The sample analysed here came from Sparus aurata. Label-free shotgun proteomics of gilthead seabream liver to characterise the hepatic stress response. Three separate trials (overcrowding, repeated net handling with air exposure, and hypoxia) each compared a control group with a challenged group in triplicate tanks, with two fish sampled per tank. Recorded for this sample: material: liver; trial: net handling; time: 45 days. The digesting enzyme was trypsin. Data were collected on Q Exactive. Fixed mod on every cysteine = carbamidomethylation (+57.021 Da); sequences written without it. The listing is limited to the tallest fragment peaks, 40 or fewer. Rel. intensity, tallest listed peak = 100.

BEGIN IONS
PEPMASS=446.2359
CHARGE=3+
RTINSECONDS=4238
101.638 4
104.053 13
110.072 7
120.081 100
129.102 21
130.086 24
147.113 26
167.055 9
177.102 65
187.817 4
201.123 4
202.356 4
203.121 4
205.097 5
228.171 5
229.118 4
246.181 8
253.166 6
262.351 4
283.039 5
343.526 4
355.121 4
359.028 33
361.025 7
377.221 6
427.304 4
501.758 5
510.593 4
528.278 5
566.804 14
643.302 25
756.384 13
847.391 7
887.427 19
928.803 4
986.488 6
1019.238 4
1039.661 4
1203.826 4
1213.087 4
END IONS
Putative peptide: GFLREEDIMVK
P(correct): 99%
Formula: C59H97N15O18S | Precursor error: +0.1 ppm | Protein: Cystathionine beta-synthase (CBS, A0A671XCX4) | Location: 419-429 | Protein's organism: Sparus aurata | Measured neutral mass: 1335.686 Da
Marked peaks: 104.053 -> immonium M, 120.081 -> immonium F, 129.102 -> y1-H2O+, 130.086 -> y1-NH3+, 147.113 -> y1+, 177.102 -> a2+, 201.123 -> int(DI-CO), 205.097 -> b2+, 228.171 -> y2-H2O+, 229.118 -> int(DI), 246.181 -> y2+, 377.221 -> y3+, 528.278 -> int(LREE), 566.804 -> y9++, 847.391 -> b7+